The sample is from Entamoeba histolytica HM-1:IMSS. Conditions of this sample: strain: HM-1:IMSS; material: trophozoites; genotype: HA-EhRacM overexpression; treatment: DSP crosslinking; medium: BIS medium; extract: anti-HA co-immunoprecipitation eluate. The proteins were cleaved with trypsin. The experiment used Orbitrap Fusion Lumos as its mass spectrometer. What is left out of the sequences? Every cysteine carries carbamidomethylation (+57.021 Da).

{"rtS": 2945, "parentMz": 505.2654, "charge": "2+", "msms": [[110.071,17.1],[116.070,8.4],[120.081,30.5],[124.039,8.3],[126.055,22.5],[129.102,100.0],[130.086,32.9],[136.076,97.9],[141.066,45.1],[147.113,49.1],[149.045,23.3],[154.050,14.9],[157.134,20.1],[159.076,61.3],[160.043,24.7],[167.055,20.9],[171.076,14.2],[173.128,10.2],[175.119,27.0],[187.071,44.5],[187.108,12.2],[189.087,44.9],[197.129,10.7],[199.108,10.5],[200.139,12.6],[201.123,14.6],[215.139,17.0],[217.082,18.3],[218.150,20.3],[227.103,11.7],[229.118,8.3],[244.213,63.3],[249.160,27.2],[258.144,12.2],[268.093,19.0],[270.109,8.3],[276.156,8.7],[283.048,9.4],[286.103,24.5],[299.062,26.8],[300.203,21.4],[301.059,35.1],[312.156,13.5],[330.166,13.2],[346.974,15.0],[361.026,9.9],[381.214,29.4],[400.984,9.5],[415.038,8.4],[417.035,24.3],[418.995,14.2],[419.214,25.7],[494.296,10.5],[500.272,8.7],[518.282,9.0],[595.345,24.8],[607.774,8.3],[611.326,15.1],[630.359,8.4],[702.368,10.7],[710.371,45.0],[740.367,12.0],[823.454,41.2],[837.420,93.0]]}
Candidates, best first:
1. GELDTLYAK (0.99)
Chemical formula: C45H72N10O16; Bonds covered: 7 of 8; Organism: Entamoeba histolytica; Precursor neutral mass: 1008.516 Da; Order taken from the database: G1-E2
Peak assignments: y1-H2O at 129.102, y1-NH3 at 130.086, imm. Y at 136.076, y1 at 147.113, a2 at 159.076, b2 at 187.071, y2-H2O at 200.139, y2-NH3 at 201.123, y2 at 218.150, int(LDT-H2O) at 312.156, int(LDT) at 330.166, y3 at 381.214, y4 at 494.296, y5 at 595.345, y6 at 710.371, y7 at 823.454